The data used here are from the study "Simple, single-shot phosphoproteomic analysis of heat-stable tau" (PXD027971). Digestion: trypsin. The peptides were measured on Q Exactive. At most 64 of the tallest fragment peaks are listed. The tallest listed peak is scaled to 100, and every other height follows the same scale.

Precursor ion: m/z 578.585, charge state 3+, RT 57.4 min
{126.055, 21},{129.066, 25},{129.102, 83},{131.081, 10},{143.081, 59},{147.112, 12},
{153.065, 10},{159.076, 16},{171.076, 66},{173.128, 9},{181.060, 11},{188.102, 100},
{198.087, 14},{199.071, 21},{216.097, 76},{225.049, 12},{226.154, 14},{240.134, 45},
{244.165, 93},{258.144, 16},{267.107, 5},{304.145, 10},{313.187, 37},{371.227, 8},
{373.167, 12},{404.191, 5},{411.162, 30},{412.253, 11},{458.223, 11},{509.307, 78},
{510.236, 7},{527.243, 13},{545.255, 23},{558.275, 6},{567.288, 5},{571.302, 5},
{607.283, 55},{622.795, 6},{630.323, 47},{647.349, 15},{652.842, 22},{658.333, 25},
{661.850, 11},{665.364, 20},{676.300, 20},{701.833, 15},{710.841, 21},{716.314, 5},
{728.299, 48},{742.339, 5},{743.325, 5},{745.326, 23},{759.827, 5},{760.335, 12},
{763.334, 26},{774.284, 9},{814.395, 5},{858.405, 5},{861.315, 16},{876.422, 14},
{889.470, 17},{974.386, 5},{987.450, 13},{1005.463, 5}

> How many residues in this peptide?
15 residues in total.

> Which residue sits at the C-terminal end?
Lysine, written K.

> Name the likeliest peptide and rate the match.
  NTSAEKELSS[+79.9663]PVS[+79.9663]PK - 95%

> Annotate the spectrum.
188.102 = a(2) | 244.165 = y(2) | 129.102 = y(1)-H2O | 509.307 = y(5)-H3PO4 | 216.097 = b(2) | 607.283 = y(5) | 240.134 = int EK-H2O | 313.187 = y(3)-H3PO4 | 411.162 = y(3) | 763.334 = y(7)-H3PO4 | 745.326 = b(14)-H3PO4 2+ | 199.071 = b(2)-NH3 | 710.841 = y(13)-H3PO4 2+ | 676.300 = y(6)-H3PO4 | 159.076 = int SA | 258.144 = int EK | 861.315 = y(7) | 198.087 = b(2)-H2O | 226.154 = y(2)-H2O | 876.422 = y(8)-H3PO4 | 147.112 = y(1) | 412.253 = y(4)-H3PO4 | 458.223 = int AEKE | 131.081 = int SA-CO | 304.145 = y(5) 2+ | 774.284 = y(6) | 371.227 = int KEL | 510.236 = y(4) | 742.339 = b(7)-H2O | 1005.463 = y(9)-H3PO4 | 743.325 = b(7)-NH3 | 759.827 = y(13) 2+ | 716.314 = y(12) 2+ | 567.288 = y(10)-H3PO4 2+ | 974.386 = y(8)

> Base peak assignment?
At m/z 188.102 the ion is a(2), which denotes the first 2 residues (NT), charge 1+, minus CO.

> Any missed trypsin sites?
The enzyme failed to cut after K6, giving a count of 1.

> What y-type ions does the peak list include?
y1, y2, y3, y4, y5, y6, y7, y8, y12 and y13.

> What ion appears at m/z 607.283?
The peak at m/z 607.283 comes from y(5), that is, the last 5 residues (PVSPK), charge 1+.